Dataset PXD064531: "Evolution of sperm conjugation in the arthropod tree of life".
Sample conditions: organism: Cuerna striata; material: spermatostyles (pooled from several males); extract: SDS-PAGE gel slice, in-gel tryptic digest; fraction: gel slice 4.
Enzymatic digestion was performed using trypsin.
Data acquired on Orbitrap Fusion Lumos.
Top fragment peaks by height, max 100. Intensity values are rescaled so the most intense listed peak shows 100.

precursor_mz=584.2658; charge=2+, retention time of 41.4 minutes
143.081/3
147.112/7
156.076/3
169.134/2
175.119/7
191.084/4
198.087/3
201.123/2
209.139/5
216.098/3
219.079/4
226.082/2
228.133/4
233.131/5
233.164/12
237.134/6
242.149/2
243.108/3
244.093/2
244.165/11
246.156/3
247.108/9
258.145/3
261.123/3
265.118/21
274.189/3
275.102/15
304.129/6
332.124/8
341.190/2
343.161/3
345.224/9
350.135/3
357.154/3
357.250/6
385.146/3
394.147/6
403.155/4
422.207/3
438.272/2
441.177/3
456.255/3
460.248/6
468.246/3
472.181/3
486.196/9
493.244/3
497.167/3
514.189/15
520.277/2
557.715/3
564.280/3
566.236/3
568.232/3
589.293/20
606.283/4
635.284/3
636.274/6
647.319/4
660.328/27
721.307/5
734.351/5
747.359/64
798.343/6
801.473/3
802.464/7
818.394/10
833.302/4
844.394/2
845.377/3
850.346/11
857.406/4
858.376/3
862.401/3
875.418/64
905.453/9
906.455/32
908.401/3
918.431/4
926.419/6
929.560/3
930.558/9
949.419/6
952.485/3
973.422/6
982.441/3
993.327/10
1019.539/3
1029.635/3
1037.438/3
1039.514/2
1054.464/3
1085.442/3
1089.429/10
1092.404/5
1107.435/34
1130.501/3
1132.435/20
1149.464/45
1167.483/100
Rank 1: EYGASAEDVAR (99%)
Modified residues: none
Error: -2.9 ppm
Share of listed intensity explained: 32%
Neutral mass: 1166.517 Da
Fragment ions: y1 175.119, y2 246.156, y3 345.224, y4 460.248, y5 589.293, y6 660.328, y7 747.359, y8 818.394, y9 875.418, b3 350.135, y9-H2O 857.406, b2-H2O 275.102, b3-H2O 332.124, b4-H2O 403.155, a2 265.118, internal GAS-H2O 198.087, internal GAS 216.098